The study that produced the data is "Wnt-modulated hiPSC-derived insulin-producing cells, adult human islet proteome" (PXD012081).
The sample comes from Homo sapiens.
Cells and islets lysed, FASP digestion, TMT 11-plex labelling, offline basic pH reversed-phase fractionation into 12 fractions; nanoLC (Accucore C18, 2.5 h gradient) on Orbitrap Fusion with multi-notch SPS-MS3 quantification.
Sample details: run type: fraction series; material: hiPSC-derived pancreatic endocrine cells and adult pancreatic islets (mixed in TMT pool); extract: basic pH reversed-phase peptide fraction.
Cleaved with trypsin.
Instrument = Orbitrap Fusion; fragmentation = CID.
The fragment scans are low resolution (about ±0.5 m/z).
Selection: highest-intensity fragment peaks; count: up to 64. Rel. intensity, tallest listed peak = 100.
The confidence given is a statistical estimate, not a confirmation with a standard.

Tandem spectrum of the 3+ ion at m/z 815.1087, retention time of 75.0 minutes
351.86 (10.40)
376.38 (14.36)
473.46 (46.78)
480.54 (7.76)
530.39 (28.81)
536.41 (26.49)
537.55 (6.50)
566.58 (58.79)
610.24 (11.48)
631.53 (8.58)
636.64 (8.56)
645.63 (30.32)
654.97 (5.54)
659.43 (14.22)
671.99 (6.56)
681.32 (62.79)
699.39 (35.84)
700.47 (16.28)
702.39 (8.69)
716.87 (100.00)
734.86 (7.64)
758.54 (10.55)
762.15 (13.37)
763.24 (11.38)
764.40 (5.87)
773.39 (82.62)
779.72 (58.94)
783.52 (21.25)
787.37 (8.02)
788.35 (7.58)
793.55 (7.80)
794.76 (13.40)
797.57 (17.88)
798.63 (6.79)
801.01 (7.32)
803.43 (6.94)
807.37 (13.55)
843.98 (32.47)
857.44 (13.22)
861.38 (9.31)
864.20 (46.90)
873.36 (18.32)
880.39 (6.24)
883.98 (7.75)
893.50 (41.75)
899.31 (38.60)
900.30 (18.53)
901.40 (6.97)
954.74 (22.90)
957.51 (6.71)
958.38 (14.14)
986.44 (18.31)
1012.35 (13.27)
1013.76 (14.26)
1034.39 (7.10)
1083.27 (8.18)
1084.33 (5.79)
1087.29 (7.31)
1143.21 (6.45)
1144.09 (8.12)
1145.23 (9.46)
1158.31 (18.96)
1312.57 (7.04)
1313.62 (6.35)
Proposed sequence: [TMT6plex]-K[TMT6plex]DQEGDSAAALSLYC[Carbamidomethyl]K[TMT6plex] [0.99]
Chemical formula: C97[13C]12H178N23[15N]3O34S
Monoisotopic mass: 2442.3033 Da
Backbone bonds with an ion: 10 of 15
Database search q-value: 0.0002
From protein: Serine/threonine-protein kinase ULK3 (ULK3, Q6PHR2)
Organism: Homo sapiens
Order not shown by the fragments: K1-D2, Q3-E4, G5-D6, S12-L13
Assignments: b2^2+ (351.86) | y1 (376.38) | b4^2+ (480.54) | y2 (536.41) | y2 isotope (537.55) | b6^2+ (566.58) | b7^2+ (610.24) | b8-H2O^2+ (636.64) | b8^2+ (645.63) | b9-H2O^2+ (671.99) | b9^2+ or y3-H2O (681.32) | y3 (699.39) | y3 isotope (700.47) | b2 (702.39) | b10^2+ (716.87) | b11^2+ (773.39) | y13^2+ or b12-H2O^2+ (807.37) | b13-H2O^2+ (864.20) | b13^2+ (873.36) | y5 (899.31) | y5 isotope (900.30) | b14^2+ (954.74) | y10 (1312.57) | y10 isotope (1313.62)